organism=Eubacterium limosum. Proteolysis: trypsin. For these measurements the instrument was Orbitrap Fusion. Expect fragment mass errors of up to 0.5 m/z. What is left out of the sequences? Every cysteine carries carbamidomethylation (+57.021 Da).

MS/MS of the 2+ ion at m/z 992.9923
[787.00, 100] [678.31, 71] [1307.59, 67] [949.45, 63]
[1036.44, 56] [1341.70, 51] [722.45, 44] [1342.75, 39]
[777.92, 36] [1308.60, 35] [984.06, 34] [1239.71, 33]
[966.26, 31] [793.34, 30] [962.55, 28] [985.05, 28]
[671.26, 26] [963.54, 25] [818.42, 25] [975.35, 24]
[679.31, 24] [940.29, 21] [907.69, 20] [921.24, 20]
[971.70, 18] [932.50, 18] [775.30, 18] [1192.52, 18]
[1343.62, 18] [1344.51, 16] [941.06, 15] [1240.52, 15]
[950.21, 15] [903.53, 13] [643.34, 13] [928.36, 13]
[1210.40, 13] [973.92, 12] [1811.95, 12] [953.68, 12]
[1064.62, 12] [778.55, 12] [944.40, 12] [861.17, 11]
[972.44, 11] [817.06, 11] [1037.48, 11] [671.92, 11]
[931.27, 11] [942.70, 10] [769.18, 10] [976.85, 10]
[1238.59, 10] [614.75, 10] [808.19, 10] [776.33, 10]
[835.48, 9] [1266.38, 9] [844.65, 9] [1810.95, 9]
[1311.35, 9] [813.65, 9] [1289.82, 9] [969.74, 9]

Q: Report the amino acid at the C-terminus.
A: R, that is, arginine.

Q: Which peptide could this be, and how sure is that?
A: AILDEHLEDRDFINER (confident)

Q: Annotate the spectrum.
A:
y5 678.31
b6 679.31
y11^2+ 722.45
y6-18 775.30
y12^2+ 787.00
y6 793.34
y13^2+ 844.65
y7-17 932.50
y7 949.45
parent-18^2+ 984.06
b9 1036.44
b9 13C 1037.48
y8 1064.62
b10 1192.52
b11 1307.59
b11 13C 1308.60
b15 1810.95
b15 13C 1811.95

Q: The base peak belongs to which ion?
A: The m/z 787.00 peak is y12^2+, meaning the last 12 residues (EHLEDRDFINER), charge 2+.

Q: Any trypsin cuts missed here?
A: The number of missed sites is 1: after R10.

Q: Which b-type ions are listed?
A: b6, b9, b10, b11 and b15.